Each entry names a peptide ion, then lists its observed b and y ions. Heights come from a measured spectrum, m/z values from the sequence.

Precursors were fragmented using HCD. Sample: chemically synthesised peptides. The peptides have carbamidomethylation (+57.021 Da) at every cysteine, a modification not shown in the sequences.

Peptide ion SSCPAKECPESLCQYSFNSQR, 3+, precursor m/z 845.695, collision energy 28
738.353 1.000 = y6; 901.416 0.798 = y7; 1189.505 0.483 = y9; 1029.475 0.483 = y8; 651.321 0.364 = y5
920.360 0.299 = b8; 504.252 0.284 = y4; 1100.991 0.247 = y18++; 595.256 0.199 = y9++; 390.210 0.188 = y3
617.247 0.158 = b11++; 335.102 0.155 = b3; 1346.572 0.135 = b12; 899.366 0.134 = b15++; 1146.455 0.108 = b10
808.362 0.096 = y13++; 175.119 0.096 = y1; 573.731 0.095 = b10++; 1302.590 0.089 = y10; 760.329 0.088 = b7
1233.487 0.087 = b11; 1389.622 0.079 = y11; 303.178 0.072 = y2; 673.789 0.062 = b12++; 503.192 0.057 = b5
817.834 0.055 = b14++; 753.805 0.055 = b13++; 175.071 0.045 = b2; 651.798 0.043 = y10++; 1506.602 0.034 = b13
515.241 0.030 = y8++; 1016.946 0.029 = y16++; 460.684 0.027 = b8++; 1181.006 0.024 = y19++; 451.212 0.024 = y7++
1615.717 0.024 = y13; 509.210 0.023 = b9++; 631.287 0.022 = b6; 888.377 0.019 = y14++; 432.155 0.016 = b4
942.882 0.016 = b16++; 1052.465 0.014 = y17++; 1634.661 0.010 = b14; 695.314 0.009 = y11++; 369.680 0.009 = y6++
1518.664 0.009 = y12

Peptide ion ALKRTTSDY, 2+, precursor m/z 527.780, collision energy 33
437.243 1.000 = b8++; 870.432 0.853 = y7; 873.479 0.603 = b8; 182.081 0.483 = y1; 435.719 0.313 = y7++
492.261 0.298 = y8++; 742.337 0.275 = y6; 297.108 0.250 = y2; 758.452 0.129 = b7; 185.128 0.119 = b2
469.325 0.093 = b4; 671.420 0.091 = b6; 983.516 0.070 = y8; 384.140 0.055 = y3; 379.730 0.040 = b7++
570.372 0.035 = b5

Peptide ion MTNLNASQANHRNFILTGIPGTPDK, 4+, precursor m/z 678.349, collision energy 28
614.314 1.000 = y6; 307.661 0.592 = y6++; 992.495 0.437 = b18++; 826.766 0.290 = y23+++; 669.820 0.281 = b12++
147.113 0.257 = y1; 359.193 0.242 = y3; 856.918 0.216 = b15++; 860.449 0.205 = y24+++; 885.468 0.180 = y9
233.095 0.163 = b2; 800.376 0.134 = b14++; 1049.036 0.114 = b19++; 998.552 0.088 = y10; 784.420 0.085 = y8
855.427 0.084 = b24+++; 460.222 0.084 = b4; 460.240 0.084 = y4; 751.052 0.080 = b21+++; 751.057 0.080 = y21+++
817.085 0.079 = b23+++; 890.479 0.075 = y16++; 1126.074 0.071 = b21++; 1126.083 0.071 = y21++; 913.460 0.069 = b16++
347.138 0.068 = b3; 517.262 0.058 = y5; 1033.542 0.057 = y19++; 1069.061 0.045 = y20++; 963.984 0.042 = b17++
533.920 0.037 = b14+++

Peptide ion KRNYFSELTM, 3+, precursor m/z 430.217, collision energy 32
150.058 1.000 = y1; 925.453 0.476 = b7; 251.106 0.201 = y2; 463.230 0.197 = b7++; 709.378 0.107 = b5
398.709 0.104 = b6++; 796.410 0.083 = b6

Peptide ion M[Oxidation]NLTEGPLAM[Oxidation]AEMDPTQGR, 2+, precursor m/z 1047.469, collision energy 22
1489.677 1.000 = y14; 1151.482 0.886 = y10; 1432.656 0.763 = y13; 558.299 0.638 = y5; 375.170 0.277 = b3
1222.519 0.235 = y11; 605.260 0.215 = b5; 232.140 0.206 = y2; 1536.638 0.204 = b14; 476.217 0.136 = b4
175.119 0.132 = y1

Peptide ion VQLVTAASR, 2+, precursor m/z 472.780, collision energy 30
717.425 1.000 = y7; 228.134 0.654 = b2; 604.341 0.435 = y6; 505.273 0.428 = y5; 341.218 0.207 = b3
404.225 0.085 = y4; 175.119 0.079 = y1; 262.151 0.066 = y2; 333.188 0.042 = y3; 845.484 0.034 = y8
440.287 0.018 = b4

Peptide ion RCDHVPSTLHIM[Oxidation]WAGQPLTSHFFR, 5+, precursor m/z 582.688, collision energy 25
748.046 1.000 = y19+++; 569.225 0.865 = b4; 334.650 0.759 = b5++; 285.116 0.593 = b4++; 502.769 0.277 = y8++
668.293 0.258 = b5; 794.394 0.182 = y6; 1004.531 0.149 = y8; 635.966 0.133 = b16+++; 574.273 0.109 = b14+++
693.347 0.098 = y5; 606.315 0.087 = y4; 593.280 0.058 = b15+++; 602.288 0.056 = b10++; 469.256 0.050 = y3
715.695 0.048 = y18+++; 595.309 0.045 = y10++; 432.166 0.044 = b3; 397.701 0.040 = y6++; 797.385 0.038 = y13++
569.621 0.037 = y14+++; 488.568 0.034 = b12+++; 723.867 0.033 = y12++; 303.661 0.030 = y4++; 347.177 0.029 = y5++
630.828 0.027 = y11++; 889.417 0.027 = b15++; 686.684 0.024 = y17+++; 615.307 0.022 = y15+++; 322.187 0.021 = y2
953.446 0.019 = b16++; 907.478 0.018 = y7; 1189.611 0.017 = y10; 175.119 0.017 = y1; 550.594 0.016 = b13+++
401.861 0.015 = b10+++; 853.927 0.014 = y14++; 922.457 0.013 = y15++; 531.926 0.011 = y13+++; 739.695 0.011 = b19+++
732.348 0.009 = b12++; 533.759 0.009 = b9++; 566.799 0.009 = y9++; 439.556 0.009 = b11+++; 383.177 0.009 = b6++

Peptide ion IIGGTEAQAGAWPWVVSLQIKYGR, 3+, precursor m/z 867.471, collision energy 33
1445.826 1.000 = y12; 723.417 0.853 = y12++; 1063.626 0.538 = y9; 964.557 0.533 = y8; 816.456 0.320 = y13++
1162.694 0.278 = y10; 764.441 0.226 = y6; 227.175 0.224 = b2; 523.299 0.200 = y4; 1348.774 0.182 = y11
880.486 0.176 = y15++; 1631.906 0.168 = y13; 395.204 0.158 = y3; 636.383 0.157 = y5; 916.004 0.153 = y16++
877.525 0.144 = y7; 980.034 0.136 = y17++; 1187.619 0.126 = y22++; 175.119 0.119 = y1; 969.500 0.118 = b11
1015.552 0.114 = y18++; 232.140 0.103 = y2; 284.197 0.085 = b3; 1759.964 0.067 = y15; 581.851 0.066 = y10++
674.890 0.060 = y11++; 532.317 0.050 = y9++

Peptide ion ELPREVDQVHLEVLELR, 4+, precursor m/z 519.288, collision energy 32
611.339 1.000 = y15+++; 417.246 0.402 = y3; 288.203 0.352 = y2; 675.872 0.269 = y11++; 175.119 0.244 = y1
758.441 0.236 = y6; 871.525 0.205 = y7; 602.309 0.186 = b10++; 530.330 0.169 = y4; 504.795 0.158 = y8++
243.134 0.140 = b2; 772.907 0.083 = b13++; 578.988 0.077 = y14+++; 596.316 0.071 = b15+++; 629.398 0.071 = y5
554.330 0.071 = y9++; 1008.584 0.066 = y8; 618.359 0.053 = y10++; 265.668 0.045 = y4++; 649.034 0.029 = y16+++

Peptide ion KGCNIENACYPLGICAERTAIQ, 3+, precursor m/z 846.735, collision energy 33
147.076 1.000 = y1; 948.457 0.429 = y8; 1118.562 0.320 = y10; 788.426 0.256 = y7; 1328.699 0.212 = y12
1210.498 0.160 = b10; 1047.435 0.155 = b9; 260.160 0.143 = y2; 887.404 0.138 = b8; 702.324 0.124 = b6
717.389 0.116 = y6; 588.346 0.108 = y5; 573.281 0.096 = b5; 1061.541 0.089 = y9; 816.367 0.087 = b7
444.206 0.078 = b8++; 1140.022 0.067 = b20++; 408.687 0.041 = b7++